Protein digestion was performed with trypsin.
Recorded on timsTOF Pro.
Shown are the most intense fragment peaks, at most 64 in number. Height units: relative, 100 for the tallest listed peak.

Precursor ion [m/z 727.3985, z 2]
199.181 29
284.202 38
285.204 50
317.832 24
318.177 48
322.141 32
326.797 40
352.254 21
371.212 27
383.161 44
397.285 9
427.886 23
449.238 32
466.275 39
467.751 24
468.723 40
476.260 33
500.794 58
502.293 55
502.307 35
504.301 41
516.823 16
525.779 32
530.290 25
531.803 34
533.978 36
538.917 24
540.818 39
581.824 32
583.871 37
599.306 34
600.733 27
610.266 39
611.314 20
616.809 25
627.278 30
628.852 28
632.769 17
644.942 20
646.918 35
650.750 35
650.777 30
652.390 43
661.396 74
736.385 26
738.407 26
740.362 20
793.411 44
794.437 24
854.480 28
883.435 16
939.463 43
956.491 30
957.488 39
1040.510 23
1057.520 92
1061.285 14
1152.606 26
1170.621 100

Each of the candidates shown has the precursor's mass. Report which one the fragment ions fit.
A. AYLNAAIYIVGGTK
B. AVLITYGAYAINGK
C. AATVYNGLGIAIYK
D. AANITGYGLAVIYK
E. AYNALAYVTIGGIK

Option B.

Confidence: 99%
Fragment annotation:
- 284.202: b3
- 318.177: y3
- 322.141: TYG internal
- 397.285: b4
- 502.293: y5
- 661.396: b6
- 736.385: y7
- 793.411: y8
- 939.463: y9-NH3
- 956.491: y9
- 1040.510: y10-NH3
- 1057.520: y10
- 1152.606: y11-H2O
- 1170.621: y11